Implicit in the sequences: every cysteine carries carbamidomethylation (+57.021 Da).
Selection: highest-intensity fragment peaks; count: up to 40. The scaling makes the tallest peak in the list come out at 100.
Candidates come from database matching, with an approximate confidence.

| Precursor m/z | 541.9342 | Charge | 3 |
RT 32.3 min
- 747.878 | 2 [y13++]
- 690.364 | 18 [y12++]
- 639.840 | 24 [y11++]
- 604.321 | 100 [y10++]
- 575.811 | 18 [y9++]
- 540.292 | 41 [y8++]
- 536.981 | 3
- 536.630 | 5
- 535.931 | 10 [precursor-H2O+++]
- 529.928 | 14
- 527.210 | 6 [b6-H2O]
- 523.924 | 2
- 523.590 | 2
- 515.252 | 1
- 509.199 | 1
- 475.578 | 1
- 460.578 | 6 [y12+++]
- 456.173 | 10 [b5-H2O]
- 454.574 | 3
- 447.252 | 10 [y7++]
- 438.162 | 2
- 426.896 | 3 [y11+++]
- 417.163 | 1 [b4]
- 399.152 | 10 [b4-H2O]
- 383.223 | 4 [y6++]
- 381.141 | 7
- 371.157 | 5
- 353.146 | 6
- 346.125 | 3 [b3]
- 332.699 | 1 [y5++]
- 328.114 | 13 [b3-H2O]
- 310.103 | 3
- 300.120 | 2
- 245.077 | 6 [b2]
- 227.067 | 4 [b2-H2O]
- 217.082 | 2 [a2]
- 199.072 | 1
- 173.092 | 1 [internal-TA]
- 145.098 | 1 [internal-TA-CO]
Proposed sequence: EDTAGAWQTRVSFR (prob. 99%)
Modified residues: none | Formula: C70H106N22O23 | Calculated monoisotopic mass: 1622.7801 Da | Precursor error: +0.4 ppm | Bonds covered: 9 of 13 | Order not fixed by the main ion series: R10-R14

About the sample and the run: Recorded for this sample: run type: standard. The spectra were recorded with HCD fragmentation. Material: synthetic peptides.